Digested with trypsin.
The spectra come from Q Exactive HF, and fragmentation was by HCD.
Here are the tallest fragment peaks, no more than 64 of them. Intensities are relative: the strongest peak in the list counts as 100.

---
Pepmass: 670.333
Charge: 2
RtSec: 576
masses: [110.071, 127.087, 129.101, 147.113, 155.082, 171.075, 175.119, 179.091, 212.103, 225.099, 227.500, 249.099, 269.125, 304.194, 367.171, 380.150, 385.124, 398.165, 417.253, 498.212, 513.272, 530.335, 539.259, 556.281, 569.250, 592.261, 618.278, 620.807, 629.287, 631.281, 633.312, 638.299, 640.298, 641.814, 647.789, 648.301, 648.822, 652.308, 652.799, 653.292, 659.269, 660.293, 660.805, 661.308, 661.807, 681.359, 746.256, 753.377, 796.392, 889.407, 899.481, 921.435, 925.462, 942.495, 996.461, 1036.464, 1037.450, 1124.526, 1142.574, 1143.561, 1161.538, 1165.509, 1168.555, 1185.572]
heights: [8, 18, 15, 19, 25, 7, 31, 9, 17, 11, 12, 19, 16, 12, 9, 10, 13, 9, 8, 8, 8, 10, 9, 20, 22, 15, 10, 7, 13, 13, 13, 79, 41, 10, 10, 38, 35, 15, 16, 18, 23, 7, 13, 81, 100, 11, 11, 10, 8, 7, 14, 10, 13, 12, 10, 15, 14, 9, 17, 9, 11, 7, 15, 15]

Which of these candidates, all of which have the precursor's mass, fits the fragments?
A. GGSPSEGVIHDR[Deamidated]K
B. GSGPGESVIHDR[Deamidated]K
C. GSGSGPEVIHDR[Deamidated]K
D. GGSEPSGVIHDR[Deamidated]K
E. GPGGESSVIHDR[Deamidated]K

The answer is E, GPGGESSVIHDR[Deamidated]K. How many b and y ions does each candidate match? 6 for A, 6 for B, 6 for C, 6 for D and 12 for E.

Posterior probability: 90%
What each peak is: 110.071 -> imm(H); 127.087 -> a2; 129.101 -> y1-H2O; 147.113 -> y1; 155.082 -> b2; 212.103 -> b3; 269.125 -> b4; 304.194 -> y2; 380.150 -> b5-H2O; 398.165 -> b5; 539.259 -> y4-NH3; 556.281 -> y4; 633.312 -> y12-NH3(2+); 641.814 -> y12(2+); 653.292 -> b8-H2O; 661.807 -> parent-NH3(2+); 921.435 -> b10; 925.462 -> y8-NH3; 942.495 -> y8; 1036.464 -> b11; 1168.555 -> y11-NH3; 1185.572 -> y11